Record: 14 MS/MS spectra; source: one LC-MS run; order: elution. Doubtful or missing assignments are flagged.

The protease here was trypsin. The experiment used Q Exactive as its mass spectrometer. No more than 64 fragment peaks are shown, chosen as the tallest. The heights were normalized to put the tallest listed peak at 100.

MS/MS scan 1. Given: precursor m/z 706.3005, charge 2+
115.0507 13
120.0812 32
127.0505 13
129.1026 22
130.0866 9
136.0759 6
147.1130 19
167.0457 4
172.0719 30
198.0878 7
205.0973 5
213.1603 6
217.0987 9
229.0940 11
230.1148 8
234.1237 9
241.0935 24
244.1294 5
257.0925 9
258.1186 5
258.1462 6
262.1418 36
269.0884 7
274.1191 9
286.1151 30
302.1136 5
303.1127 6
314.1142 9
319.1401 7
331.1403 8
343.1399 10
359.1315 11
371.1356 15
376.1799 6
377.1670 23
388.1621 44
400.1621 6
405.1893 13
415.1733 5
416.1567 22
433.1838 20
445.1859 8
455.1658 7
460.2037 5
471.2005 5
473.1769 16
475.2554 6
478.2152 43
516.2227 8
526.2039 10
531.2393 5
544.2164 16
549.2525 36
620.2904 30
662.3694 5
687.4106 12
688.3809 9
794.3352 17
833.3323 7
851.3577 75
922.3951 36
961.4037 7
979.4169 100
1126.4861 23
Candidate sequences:
1. GGGNFGAGC(+71.04)AATDDK 0.99
Mods: propionamide on C9
Bonds covered: 13 of 14
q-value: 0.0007
Observed mass: 1410.586 Da
Interpreted peaks: 147.11 = y1+, 262.14 = y2+, 377.17 = y3+, 478.22 = y4+, 549.25 = y5+, 620.29 = y6+, 794.34 = y7+, 851.36 = y8+, 922.40 = y9+, 979.42 = y10+, 1126.49 = y11+, 115.05 = b2+, 172.07 = b3+, 286.12 = b4+, 433.18 = b5+, 129.10 = y1-H2O+, 130.09 = y1-NH3+, 244.13 = y2-H2O+, 460.20 = y4-H2O+, 531.24 = y5-H2O+, 961.40 = y10-H2O+, 269.09 = b4-NH3+, 415.17 = b5-H2O+, 416.16 = b5-NH3+, 473.18 = b6-NH3+, 544.22 = b7-NH3+, 258.12 = a4+, 405.19 = a5+, 205.10 = internal FG, 229.09 = internal GGN, 303.11 = internal AGC(+71.04), 319.14 = internal GNF, 120.08 = immonium F

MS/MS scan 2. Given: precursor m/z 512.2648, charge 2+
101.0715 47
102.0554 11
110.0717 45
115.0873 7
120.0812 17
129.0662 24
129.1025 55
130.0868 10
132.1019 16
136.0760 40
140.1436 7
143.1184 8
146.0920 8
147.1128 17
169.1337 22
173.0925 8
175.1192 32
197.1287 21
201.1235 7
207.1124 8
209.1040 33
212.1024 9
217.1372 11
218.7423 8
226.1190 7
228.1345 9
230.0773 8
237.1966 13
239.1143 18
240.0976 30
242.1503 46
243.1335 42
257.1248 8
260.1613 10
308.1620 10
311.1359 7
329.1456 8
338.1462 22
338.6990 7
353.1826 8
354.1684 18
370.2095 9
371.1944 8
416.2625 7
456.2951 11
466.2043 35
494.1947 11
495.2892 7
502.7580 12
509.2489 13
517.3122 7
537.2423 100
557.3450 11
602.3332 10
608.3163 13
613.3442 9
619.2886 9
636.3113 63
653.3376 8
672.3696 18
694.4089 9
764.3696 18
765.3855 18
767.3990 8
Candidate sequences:
1. AHEQAVQQL 0.99
Mods: none
Bonds covered: 7 of 8
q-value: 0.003
Observed mass: 1022.515 Da
Interpreted peaks: 132.10 = y1+, 260.16 = y2+, 209.10 = b2+, 338.15 = b3+, 466.20 = b4+, 537.24 = b5+, 636.31 = b6+, 764.37 = b7+, 242.15 = y2-H2O+, 243.13 = y2-NH3+, 370.21 = y3-H2O+, 371.19 = y3-NH3+, 619.29 = b6-NH3+, 509.25 = a5+, 608.32 = a6+, 311.14 = internal EQA-H2O, 329.15 = internal EQA, 101.07 = immonium Q, 102.06 = immonium E, 110.07 = immonium H

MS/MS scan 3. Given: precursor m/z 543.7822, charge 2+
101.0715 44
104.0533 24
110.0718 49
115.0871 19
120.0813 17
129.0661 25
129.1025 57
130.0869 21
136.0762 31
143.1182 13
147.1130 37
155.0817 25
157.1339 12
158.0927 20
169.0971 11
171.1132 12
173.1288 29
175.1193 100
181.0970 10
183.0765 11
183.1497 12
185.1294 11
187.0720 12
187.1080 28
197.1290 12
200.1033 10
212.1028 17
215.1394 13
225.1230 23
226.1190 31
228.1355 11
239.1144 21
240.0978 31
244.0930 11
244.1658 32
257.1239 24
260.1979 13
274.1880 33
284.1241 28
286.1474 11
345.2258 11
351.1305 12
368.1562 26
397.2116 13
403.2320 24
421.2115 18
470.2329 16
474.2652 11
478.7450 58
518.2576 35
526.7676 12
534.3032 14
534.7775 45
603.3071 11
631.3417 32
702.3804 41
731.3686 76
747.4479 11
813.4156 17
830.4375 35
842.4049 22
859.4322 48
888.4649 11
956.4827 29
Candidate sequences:
1. QQQALDEVR 0.65
2. QQQALDDLR 0.30
3. QQQAQAAVDK 0.05
More than one sequence is compatible with the scan.
Observed mass: 1085.550 Da
Interpreted peaks, assuming the first: 175.12 = y1+, 274.19 = y2+, 403.23 = y3+, 518.26 = y4+, 631.34 = y5+, 702.38 = y6+, 830.44 = y7+, 257.12 = b2+, 158.09 = y1-NH3+, 813.42 = y7-NH3+, 239.11 = b2-H2O+, 240.10 = b2-NH3+, 368.16 = b3-NH3+, 101.07 = a1+, 534.78 = precursor-H2O++

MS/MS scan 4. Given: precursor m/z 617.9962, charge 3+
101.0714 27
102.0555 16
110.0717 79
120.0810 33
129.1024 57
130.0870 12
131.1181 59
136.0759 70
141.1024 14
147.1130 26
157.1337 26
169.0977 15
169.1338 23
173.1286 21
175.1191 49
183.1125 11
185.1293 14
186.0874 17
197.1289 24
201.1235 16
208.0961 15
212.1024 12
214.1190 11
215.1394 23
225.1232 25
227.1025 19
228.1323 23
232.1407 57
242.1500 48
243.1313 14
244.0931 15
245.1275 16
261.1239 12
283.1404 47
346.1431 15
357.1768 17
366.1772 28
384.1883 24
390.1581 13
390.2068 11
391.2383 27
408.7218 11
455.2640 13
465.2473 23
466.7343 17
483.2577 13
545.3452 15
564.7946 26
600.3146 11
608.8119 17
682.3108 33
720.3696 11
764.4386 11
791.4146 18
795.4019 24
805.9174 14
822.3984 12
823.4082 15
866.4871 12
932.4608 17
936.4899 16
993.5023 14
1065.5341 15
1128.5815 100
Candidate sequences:
1. LQPGQTVPVHITYADGR 0.90
Mods: none
Bonds covered: 7 of 16
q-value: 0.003
Observed mass: 1850.967 Da
Interpreted peaks: 175.12 = y1+, 232.14 = y2+, 682.31 = y6+, 795.40 = y7+, 932.46 = y8+, 466.73 = y8++, 1128.58 = y10+, 564.79 = y10++, 805.92 = y15++, 242.15 = b2+, 720.37 = y13-NH3++, 225.12 = b2-NH3+, 244.09 = internal ADG, 283.14 = internal QPG, 384.19 = internal PGQT, 483.26 = internal PGQTV, 101.07 = immonium Q, 110.07 = immonium H, 136.08 = immonium Y

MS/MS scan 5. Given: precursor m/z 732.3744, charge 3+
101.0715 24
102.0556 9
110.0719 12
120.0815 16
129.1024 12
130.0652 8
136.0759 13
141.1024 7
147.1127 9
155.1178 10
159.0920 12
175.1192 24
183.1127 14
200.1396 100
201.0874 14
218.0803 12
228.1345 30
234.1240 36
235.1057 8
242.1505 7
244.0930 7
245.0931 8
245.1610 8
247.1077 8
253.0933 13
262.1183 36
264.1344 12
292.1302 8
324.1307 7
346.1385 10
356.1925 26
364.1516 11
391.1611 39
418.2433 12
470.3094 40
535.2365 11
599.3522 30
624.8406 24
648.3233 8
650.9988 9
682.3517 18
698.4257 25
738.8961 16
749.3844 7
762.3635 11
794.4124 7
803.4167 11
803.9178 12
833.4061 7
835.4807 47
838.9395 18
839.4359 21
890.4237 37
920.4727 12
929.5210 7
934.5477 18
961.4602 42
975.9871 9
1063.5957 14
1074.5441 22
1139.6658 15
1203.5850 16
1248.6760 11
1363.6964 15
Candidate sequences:
1. NIQYAEIDGQEVHVEPVVR 0.99
Mods: none
Bonds covered: 15 of 18
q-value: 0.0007
Observed mass: 2194.101 Da
Interpreted peaks: 175.12 = y1+, 470.31 = y4+, 599.35 = y5+, 698.43 = y6+, 835.48 = y7+, 418.24 = y7++, 934.55 = y8+, 1063.60 = y9+, 1248.68 = y11+, 624.84 = y11++, 1363.70 = y12+, 682.35 = y12++, 738.90 = y13++, 803.42 = y14++, 838.94 = y15++, 920.47 = y16++, 228.13 = b2+, 356.19 = b3+, 961.46 = b17++, 794.41 = y14-H2O++, 975.99 = y17-NH3++, 200.14 = a2+, 201.09 = internal AE, 242.15 = internal IQ, 264.13 = internal QY-CO, 292.13 = internal QY, 346.14 = internal YAE-H2O, 364.15 = internal YAE, 101.07 = immonium Q, 102.06 = immonium E, 110.07 = immonium H, 136.08 = immonium Y, 803.92 = y14++ isotope, 839.44 = y15++ isotope

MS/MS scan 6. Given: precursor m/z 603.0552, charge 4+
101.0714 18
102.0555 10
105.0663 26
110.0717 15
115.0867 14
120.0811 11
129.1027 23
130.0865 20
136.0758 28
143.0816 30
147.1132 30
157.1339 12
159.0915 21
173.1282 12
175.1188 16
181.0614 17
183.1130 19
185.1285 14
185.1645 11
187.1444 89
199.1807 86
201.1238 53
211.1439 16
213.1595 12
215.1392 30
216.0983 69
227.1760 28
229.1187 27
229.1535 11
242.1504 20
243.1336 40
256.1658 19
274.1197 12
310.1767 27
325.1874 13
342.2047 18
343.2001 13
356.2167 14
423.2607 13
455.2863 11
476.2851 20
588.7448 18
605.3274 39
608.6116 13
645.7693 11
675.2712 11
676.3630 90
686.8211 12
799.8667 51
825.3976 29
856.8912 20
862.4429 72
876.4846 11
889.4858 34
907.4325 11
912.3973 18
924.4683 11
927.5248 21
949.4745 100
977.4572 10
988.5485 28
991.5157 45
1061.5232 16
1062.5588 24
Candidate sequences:
1. ILEVLQNPEC(+71.04)HHVSAEDLYK as its M+1 isotope 0.99
Mods: propionamide on C10
Bonds covered: 12 of 19
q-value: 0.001
Observed mass: 2408.192 Da (M+1 peak)
Interpreted peaks: 147.11 = y1+, 310.18 = y2+, 423.26 = y3+, 825.40 = y7+, 924.47 = y8+, 1061.52 = y9+, 686.82 = y11++, 799.87 = y13++, 856.89 = y14++, 977.46 = y16++, 227.18 = b2+, 356.22 = b3+, 455.29 = b4+, 129.10 = y1-H2O+, 130.09 = y1-NH3+, 907.43 = y8-NH3+, 912.40 = y15-NH3++, 862.44 = b15-H2O++, 199.18 = a2+, 342.20 = internal LEV, 675.27 = internal PEC(+71.04)HH, 101.07 = immonium Q, 102.06 = immonium E, 110.07 = immonium H, 136.08 = immonium Y

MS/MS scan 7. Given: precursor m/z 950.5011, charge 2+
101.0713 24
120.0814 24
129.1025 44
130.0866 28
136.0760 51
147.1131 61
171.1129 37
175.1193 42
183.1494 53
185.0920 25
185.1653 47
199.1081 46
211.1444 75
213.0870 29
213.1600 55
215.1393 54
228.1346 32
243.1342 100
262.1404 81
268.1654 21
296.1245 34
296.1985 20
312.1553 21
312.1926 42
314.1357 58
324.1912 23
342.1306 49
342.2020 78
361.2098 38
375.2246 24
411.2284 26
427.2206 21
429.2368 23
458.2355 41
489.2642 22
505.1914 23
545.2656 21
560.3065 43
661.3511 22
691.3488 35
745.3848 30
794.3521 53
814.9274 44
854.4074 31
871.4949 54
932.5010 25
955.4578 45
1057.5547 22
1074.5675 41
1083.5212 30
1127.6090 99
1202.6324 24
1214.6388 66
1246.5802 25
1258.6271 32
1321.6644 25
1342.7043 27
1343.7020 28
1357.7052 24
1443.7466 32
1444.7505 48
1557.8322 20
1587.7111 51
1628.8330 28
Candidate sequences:
1. SAIPSEIQGEEGTLIIDK 0.90
Mods: none
Bonds covered: 7 of 17
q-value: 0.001
Observed mass: 1898.988 Da
Interpreted peaks: 147.11 = y1+, 262.14 = y2+, 375.22 = y3+, 1074.57 = y10+, 1202.63 = y11+, 1444.75 = y13+, 1628.83 = y15+, 814.93 = y15++, 129.10 = y1-H2O+, 130.09 = y1-NH3+, 1057.55 = y10-NH3+, 101.07 = immonium Q

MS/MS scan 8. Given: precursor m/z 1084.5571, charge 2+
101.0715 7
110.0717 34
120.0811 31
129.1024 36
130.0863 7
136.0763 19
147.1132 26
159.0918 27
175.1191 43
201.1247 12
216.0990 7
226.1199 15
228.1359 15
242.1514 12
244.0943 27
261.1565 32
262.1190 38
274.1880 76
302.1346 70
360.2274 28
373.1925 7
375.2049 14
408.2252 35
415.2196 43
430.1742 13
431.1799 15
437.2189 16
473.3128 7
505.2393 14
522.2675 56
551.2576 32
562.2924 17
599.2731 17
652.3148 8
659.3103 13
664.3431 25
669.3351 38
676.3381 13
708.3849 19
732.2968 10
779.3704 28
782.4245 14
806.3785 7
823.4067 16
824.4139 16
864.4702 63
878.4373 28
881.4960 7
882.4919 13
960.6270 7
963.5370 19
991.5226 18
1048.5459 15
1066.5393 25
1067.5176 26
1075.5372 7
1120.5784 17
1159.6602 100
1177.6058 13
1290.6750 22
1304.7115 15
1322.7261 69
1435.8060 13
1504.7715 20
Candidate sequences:
1. NEWSNTIYPVVPGHEIVGR as its M+1 isotope 0.90
Mods: none
Bonds covered: 8 of 18
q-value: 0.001
Observed mass: 2167.100 Da (M+1 peak)
Interpreted peaks: 175.12 = y1+, 864.47 = y8+, 963.54 = y9+, 1159.66 = y11+, 1322.73 = y12+, 1435.81 = y13+, 244.09 = b2+, 430.17 = b3+, 732.30 = b6+, 1304.71 = y12-H2O+, 216.10 = a2+, 1075.54 = precursor-NH3++, 110.07 = immonium H, 136.08 = immonium Y, 159.09 = immonium W

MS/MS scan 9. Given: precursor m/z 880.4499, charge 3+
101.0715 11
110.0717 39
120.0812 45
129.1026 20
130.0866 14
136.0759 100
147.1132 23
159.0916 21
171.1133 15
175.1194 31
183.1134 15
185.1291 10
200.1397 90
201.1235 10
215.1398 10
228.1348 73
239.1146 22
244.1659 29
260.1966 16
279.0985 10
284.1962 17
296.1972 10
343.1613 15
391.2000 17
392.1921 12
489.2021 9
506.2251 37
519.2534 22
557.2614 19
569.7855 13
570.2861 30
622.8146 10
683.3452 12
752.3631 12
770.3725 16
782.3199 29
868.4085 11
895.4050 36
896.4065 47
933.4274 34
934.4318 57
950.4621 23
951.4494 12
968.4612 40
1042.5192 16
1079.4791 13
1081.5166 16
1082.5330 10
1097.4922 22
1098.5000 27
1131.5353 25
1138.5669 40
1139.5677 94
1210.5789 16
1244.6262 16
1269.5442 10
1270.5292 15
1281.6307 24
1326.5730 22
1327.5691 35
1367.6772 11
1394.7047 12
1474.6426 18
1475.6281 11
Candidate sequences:
1. HTITETSPTYIIAEIGNNHNGDIK as its M+1 isotope 0.90
Mods: none
Bonds covered: 10 of 23
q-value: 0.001
Observed mass: 2638.328 Da (M+1 peak)
Interpreted peaks: 147.11 = y1+, 260.20 = y2+, 1210.58 = y11+, 1281.63 = y12+, 1394.70 = y13+, 239.11 = b2+, 683.35 = b6+, 770.37 = b7+, 968.46 = b9+, 1131.54 = b10+, 1244.63 = b11+, 622.81 = b11++, 129.10 = y1-H2O+, 130.09 = y1-NH3+, 752.36 = b7-H2O+, 950.46 = b9-H2O+, 557.26 = b10-H2O++, 110.07 = immonium H, 136.08 = immonium Y

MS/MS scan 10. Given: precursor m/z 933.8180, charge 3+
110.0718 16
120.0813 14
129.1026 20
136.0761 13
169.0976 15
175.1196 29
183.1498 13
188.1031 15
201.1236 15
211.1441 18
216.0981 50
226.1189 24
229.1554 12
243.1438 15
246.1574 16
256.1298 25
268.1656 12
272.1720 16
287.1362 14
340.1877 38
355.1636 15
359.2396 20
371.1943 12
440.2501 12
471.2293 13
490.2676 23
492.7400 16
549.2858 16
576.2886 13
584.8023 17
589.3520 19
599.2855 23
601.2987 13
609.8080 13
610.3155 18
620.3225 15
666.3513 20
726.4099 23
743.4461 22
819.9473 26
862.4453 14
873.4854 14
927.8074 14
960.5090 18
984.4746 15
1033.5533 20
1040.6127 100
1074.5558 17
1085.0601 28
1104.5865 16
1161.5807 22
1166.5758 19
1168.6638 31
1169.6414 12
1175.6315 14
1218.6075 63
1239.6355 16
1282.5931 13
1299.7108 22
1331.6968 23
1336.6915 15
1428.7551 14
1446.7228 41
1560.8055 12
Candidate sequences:
1. NTATNKPQEIAAIDLGSNSFHMVIAR as its M+1 isotope 0.99
Mods: none
Bonds covered: 19 of 25
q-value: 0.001
Observed mass: 2798.432 Da (M+1 peak)
Interpreted peaks: 175.12 = y1+, 246.16 = y2+, 359.24 = y3+, 589.35 = y5+, 726.41 = y6+, 873.49 = y7+, 960.51 = y8+, 1074.56 = y9+, 1161.58 = y10+, 1218.61 = y11+, 609.81 = y11++, 1331.70 = y12+, 666.35 = y12++, 1446.72 = y13+, 1085.06 = y20++, 216.10 = b2+, 287.14 = b3+, 984.47 = b9+, 492.74 = b9++, 549.29 = b10++, 584.80 = b11++, 1239.64 = b12+, 620.32 = b12++, 601.30 = y11-NH3++, 576.29 = b11-NH3++, 188.10 = a2+, 927.81 = precursor-NH3+++, 226.12 = internal PQ, 243.14 = internal NK, 355.16 = internal PQE, 371.19 = internal QEI, 110.07 = immonium H, 120.08 = immonium F, 610.32 = y11++ isotope

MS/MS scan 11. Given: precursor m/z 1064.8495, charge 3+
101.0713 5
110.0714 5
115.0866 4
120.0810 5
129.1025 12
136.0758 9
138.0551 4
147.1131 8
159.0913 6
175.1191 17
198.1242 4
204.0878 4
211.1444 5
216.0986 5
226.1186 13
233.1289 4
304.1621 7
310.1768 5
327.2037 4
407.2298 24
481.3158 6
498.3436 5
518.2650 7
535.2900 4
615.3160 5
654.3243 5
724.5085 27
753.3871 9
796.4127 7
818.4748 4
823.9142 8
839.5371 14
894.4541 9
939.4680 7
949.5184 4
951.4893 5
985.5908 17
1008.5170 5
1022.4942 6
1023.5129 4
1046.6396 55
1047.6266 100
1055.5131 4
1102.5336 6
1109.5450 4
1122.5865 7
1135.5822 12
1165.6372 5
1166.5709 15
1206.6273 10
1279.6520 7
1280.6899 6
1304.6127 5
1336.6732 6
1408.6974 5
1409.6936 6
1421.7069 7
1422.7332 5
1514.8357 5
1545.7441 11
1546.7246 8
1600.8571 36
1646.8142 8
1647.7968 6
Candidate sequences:
1. KNPQADVWYGGTLDPQSQAGEMGLLQPYK as its M+1 isotope 0.75
2. KNPQADVWYGGTLDPQ(+0.98)SQAGEMGLLQPYK 0.15
The 1 Da shift has two readings: isotope or deamidation.
Observed mass: 3191.527 Da (M+1 peak)
Interpreted peaks, assuming the first: 147.11 = y1+, 310.18 = y2+, 407.23 = y3+, 535.29 = y4+, 818.47 = y7+, 949.52 = y8+, 1135.58 = y10+, 1206.63 = y11+, 1421.71 = y13+, 1646.81 = y15+, 823.91 = y15++, 654.32 = b6+, 753.39 = b7+, 939.47 = b8+, 1102.53 = b9+, 1545.74 = b14+, 129.10 = y1-H2O+, 518.27 = y4-NH3+, 226.12 = b2-NH3+, 216.10 = internal GGT, 101.07 = immonium Q, 136.08 = immonium Y, 159.09 = immonium W

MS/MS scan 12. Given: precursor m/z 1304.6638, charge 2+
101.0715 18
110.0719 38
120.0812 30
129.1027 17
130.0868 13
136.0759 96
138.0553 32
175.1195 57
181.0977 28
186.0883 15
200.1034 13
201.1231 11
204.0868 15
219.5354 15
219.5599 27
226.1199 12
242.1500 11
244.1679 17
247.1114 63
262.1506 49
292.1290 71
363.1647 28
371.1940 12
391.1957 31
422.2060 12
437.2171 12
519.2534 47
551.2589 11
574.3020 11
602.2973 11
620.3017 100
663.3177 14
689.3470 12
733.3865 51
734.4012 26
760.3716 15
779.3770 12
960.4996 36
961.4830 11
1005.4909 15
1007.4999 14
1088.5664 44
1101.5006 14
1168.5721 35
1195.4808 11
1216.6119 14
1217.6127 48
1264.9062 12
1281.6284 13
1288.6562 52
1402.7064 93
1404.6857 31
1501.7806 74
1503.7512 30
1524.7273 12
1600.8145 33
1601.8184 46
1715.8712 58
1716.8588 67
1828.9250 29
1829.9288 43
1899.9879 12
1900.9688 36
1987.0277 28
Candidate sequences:
1. YQAGSISALDVVNAEQNLLTQESR as its M+2 isotope 0.99
Mods: none
Bonds covered: 19 of 23
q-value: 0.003
Observed mass: 2607.313 Da (M+2 peak)
Interpreted peaks: 175.12 = y1+, 262.15 = y2+, 391.20 = y3+, 519.25 = y4+, 733.39 = y6+, 960.50 = y8+, 1088.57 = y9+, 1217.61 = y10+, 1288.66 = y11+, 1402.71 = y12+, 1501.78 = y13+, 1600.81 = y14+, 1715.87 = y15+, 1828.93 = y16+, 1899.99 = y17+, 292.13 = b2+, 363.16 = b3+, 620.30 = b6+, 1987.03 = b19+, 602.30 = b6-H2O+, 760.37 = b8-H2O+, 186.09 = internal NA, 200.10 = internal QA, 201.12 = internal SI, 101.07 = immonium Q, 136.08 = immonium Y, 1601.82 = y14+ isotope, 1829.93 = y16+ isotope

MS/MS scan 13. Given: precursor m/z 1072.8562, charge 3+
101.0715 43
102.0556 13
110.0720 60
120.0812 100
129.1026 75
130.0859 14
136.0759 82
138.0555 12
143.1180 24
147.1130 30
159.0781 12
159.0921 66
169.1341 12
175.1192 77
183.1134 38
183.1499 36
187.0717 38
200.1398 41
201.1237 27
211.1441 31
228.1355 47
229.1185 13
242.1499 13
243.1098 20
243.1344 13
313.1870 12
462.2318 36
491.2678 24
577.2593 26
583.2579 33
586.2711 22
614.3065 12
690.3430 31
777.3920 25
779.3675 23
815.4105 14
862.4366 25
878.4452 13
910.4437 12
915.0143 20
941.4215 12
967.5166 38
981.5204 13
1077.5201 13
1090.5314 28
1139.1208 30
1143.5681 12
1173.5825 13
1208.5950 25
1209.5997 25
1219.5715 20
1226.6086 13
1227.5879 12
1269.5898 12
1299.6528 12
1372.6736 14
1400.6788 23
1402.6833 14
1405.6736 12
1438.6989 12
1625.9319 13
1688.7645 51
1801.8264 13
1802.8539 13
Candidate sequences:
1. QVGEWAQAGFLNIIGGC(+71.04)C(+71.04)GTTPEHIAAMAK as its M+1 isotope 0.85
Mods: propionamide on C17 and propionamide on C18
Bonds covered: 9 of 29
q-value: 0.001
Observed mass: 3215.547 Da (M+1 peak)
Interpreted peaks: 147.11 = y1+, 491.27 = y5+, 967.52 = y9+, 1226.61 = y12+, 1400.68 = y13+, 1688.76 = y16+, 1801.83 = y17+, 1173.58 = y22++, 228.14 = b2+, 129.10 = y1-H2O+, 130.09 = y1-NH3+, 201.12 = y2-NH3+, 1208.60 = y12-H2O+, 1209.60 = y12-NH3+, 1299.65 = y25-H2O++, 583.26 = b5-NH3+, 101.07 = a1+, 200.14 = a2+, 159.08 = internal GT, 187.07 = internal GE, 102.06 = immonium E, 110.07 = immonium H, 120.08 = immonium F, 159.09 = immonium W

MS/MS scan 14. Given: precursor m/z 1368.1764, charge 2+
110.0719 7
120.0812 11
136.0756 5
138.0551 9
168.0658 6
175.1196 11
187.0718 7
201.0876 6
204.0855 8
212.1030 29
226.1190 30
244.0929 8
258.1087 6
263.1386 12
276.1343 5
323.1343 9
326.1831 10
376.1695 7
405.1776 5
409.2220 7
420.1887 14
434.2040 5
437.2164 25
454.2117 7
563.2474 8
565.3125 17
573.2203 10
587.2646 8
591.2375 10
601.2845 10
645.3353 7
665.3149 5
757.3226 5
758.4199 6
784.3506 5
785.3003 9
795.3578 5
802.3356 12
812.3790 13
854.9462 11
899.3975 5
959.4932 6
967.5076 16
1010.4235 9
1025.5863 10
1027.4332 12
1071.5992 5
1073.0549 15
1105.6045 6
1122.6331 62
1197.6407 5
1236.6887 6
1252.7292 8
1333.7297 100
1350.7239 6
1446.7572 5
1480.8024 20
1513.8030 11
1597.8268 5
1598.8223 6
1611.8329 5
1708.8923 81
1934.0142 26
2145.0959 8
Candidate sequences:
1. GEGFAEPNPQPMFPNPPGLLRPEPF 0.99
Mods: none
Bonds covered: 15 of 24
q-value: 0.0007
Observed mass: 2734.338 Da
Interpreted peaks: 263.14 = y2+, 645.34 = y5+, 758.42 = y6+, 1025.59 = y9+, 1122.63 = y10+, 1236.69 = y11+, 1333.73 = y12+, 1480.80 = y13+, 1611.83 = y14+, 1708.89 = y15+, 854.95 = y15++, 1934.01 = y17+, 967.51 = y17++, 2145.10 = y19+, 1073.05 = y19++, 187.07 = b2+, 244.09 = b3+, 591.24 = b6+, 802.34 = b8+, 899.40 = b9+, 1027.43 = b10+, 1105.60 = y10-NH3+, 573.22 = b6-H2O+, 785.30 = b8-NH3+, 1010.42 = b10-NH3+, 563.25 = a6+, 201.09 = internal AE, 212.10 = internal PN, 226.12 = internal PQ, 276.13 = internal GFA, 376.17 = internal PMF, 405.18 = internal EGFA, 437.22 = internal PNPQ, 454.21 = internal PQPM, 587.26 = internal PMFPN, 601.28 = internal PQPMF, 120.08 = immonium F